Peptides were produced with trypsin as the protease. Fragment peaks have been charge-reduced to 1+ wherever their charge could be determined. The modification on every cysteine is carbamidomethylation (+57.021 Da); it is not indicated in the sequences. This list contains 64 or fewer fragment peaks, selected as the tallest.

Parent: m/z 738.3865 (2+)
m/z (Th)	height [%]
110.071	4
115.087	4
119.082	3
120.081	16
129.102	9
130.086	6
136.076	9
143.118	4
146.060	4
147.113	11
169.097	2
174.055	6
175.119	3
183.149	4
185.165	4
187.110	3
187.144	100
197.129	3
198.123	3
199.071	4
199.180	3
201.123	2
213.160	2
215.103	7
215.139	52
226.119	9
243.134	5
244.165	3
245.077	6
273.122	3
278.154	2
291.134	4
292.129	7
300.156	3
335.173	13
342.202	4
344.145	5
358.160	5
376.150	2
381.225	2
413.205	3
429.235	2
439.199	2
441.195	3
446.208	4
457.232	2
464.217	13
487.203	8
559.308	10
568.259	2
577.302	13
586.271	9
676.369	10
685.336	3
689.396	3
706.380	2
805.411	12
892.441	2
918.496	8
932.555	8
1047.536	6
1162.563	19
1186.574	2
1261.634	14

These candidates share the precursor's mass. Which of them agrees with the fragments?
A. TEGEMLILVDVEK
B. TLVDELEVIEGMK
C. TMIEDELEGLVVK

Chosen: B (TLVDELEVIEGMK). Matched b and y ions stand at 1 for A, 13 for B and 1 for C.

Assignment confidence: 99%
Identified fragments:
m/z 187.144: a2
m/z 215.139: b2
m/z 1162.563: y10
m/z 1261.634: y11
m/z 464.217: y4
m/z 577.302: y5
m/z 335.173: y3
m/z 805.411: y7
m/z 147.113: y1
m/z 676.369: y6
m/z 129.102: y1-H2O
m/z 487.203: DELE internal
m/z 918.496: y8
m/z 215.103: VD internal
m/z 245.077: DE internal
m/z 1047.536: y9
m/z 130.086: y1-NH3
m/z 243.134: EL internal
m/z 358.160: DEL internal
m/z 344.145: VDE internal
m/z 446.208: y4-H2O
m/z 342.202: LEV internal
m/z 185.165: LV-CO internal
m/z 300.156: IEG internal
m/z 197.129: b2-H2O
m/z 429.235: b4
m/z 457.232: LVDE internal
m/z 213.160: LV internal
m/z 278.154: y2